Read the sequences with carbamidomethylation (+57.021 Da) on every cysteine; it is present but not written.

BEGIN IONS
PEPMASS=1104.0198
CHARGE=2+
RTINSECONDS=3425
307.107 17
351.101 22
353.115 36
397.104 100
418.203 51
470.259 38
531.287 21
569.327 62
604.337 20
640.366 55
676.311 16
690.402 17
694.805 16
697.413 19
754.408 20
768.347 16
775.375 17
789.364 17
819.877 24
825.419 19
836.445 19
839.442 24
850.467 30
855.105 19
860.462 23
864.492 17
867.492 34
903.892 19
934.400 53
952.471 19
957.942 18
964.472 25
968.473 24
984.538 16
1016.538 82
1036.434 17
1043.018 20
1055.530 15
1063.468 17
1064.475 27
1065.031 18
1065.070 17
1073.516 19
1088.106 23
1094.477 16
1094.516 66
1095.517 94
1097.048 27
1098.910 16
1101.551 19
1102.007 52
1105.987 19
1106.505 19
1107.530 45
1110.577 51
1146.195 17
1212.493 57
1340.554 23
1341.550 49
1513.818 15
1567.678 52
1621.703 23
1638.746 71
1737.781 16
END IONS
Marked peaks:
- y3, 418.203
- b5, 470.259
- y4, 531.287
- b6, 569.327
- b7, 640.366
- b8, 754.408
- b9-NH3, 850.467
- b9, 867.492
- y7, 934.400
- precursor-NH3++, 1095.517
- b11, 1110.577
- y9, 1212.493
- y10, 1340.554
- y12, 1567.678
- y14, 1737.781
Candidate peptides: {"GLEVAVANLQDYCNELENR": "99%"}
Theoretical neutral mass: 2206.0324 Da | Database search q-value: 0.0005 | Observed mass: 2206.025 Da | Residues whose order the peaks leave open: G1-A5, C13-E15, E17-R19

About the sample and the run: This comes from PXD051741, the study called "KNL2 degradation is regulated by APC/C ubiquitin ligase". The sample was taken from Arabidopsis thaliana. Experimental condition: extract: IgG bead affinity purification, in-gel tryptic digest. enzyme=trypsin. Spectrometer: maXis.